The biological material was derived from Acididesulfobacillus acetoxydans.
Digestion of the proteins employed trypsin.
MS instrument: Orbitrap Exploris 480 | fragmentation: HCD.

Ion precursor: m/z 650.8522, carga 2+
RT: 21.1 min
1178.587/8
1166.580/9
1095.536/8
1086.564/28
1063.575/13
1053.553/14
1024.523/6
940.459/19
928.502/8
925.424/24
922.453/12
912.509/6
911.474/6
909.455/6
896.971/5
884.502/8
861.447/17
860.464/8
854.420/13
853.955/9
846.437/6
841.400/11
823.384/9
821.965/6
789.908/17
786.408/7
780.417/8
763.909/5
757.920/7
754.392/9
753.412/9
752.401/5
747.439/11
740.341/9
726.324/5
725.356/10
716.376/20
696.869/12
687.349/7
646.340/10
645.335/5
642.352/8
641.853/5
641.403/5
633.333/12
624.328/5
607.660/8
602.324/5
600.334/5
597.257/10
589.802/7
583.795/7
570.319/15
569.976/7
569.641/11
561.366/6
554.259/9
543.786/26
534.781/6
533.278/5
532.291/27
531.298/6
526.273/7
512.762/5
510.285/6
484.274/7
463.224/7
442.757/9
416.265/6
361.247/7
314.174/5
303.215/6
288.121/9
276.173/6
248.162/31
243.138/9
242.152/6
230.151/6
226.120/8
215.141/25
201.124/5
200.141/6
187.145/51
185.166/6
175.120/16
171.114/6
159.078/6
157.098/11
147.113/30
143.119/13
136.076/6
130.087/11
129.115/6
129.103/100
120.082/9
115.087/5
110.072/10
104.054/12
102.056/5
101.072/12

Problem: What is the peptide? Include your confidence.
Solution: TLSDHWTVITK [almost certain]

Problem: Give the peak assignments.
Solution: {"129.103": "y1-H2O", "187.145": "a2", "248.162": "y2", "147.113": "y1", "1086.564": "y9", "543.786": "y9^2", "215.141": "b2", "940.459": "b8", "1053.553": "b9", "922.453": "b8-H2O", "130.087": "y1-NH3", "841.400": "b7", "747.439": "y6", "110.072": "immonium H", "823.384": "b7-H2O", "554.259": "b5", "740.341": "b6", "442.757": "y7^2", "884.502": "y7", "361.247": "y3", "230.151": "y2-H2O", "534.781": "y9-H2O^2", "561.366": "y5", "600.334": "y10^2", "641.853": "prec-H2O^2"}
Further peaks fit a co-eluting peptide: MNKAELVAAVAEKTDM[+15.9949]SK, charge 3, m/z 651.34; its peaks: y5 597.257, b6 687.349, y6 725.356, b9 928.502, y10 1095.536, y11 1166.580